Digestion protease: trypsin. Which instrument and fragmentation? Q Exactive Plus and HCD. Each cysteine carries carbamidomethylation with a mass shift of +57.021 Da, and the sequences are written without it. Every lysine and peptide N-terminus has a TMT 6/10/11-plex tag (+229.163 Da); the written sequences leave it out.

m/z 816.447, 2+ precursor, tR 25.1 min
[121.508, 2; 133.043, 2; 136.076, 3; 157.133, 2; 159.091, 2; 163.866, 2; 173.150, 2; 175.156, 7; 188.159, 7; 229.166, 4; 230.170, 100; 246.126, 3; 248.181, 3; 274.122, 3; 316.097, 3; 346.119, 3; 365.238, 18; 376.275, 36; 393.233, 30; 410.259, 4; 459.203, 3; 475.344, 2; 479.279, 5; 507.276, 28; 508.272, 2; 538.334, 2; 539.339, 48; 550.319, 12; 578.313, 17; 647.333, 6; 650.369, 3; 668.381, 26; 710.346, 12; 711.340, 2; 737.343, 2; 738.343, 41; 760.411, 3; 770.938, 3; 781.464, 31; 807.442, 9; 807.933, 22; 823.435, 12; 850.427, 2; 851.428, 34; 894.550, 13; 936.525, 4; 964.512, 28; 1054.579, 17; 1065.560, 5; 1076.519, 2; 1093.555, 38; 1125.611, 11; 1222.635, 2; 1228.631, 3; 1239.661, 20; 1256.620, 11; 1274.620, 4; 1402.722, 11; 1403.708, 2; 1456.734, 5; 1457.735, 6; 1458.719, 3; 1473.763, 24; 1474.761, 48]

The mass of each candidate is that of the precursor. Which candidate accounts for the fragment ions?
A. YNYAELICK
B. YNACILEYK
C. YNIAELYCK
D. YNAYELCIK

B (YNACILEYK). Matched b and y ions: 6 for A, 16 for B, 6 for C and 8 for D.

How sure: high
Fragment matches:
376.275	y1+
539.339	y2+
668.381	y3+
781.464	y4+
894.550	y5+
1054.579	y6+
1125.611	y7+
1239.661	y8+
393.233	b1+
507.276	b2+
578.313	b3+
738.343	b4+
851.428	b5+
964.512	b6+
1093.555	b7+
1256.620	b8+
650.369	y3-H2O+
1222.635	y8-NH3+
1076.519	b7-NH3+
365.238	a1+
479.279	a2+
550.319	a3+
710.346	a4+
823.435	a5+
1065.560	a7+
807.442	prec-H2O++
807.933	prec-NH3++
246.126	internal CI-CO
274.122	internal CI
346.119	internal NAC
459.203	internal NACI
133.043	immonium C(cam)
136.076	immonium Y
230.170	tag ion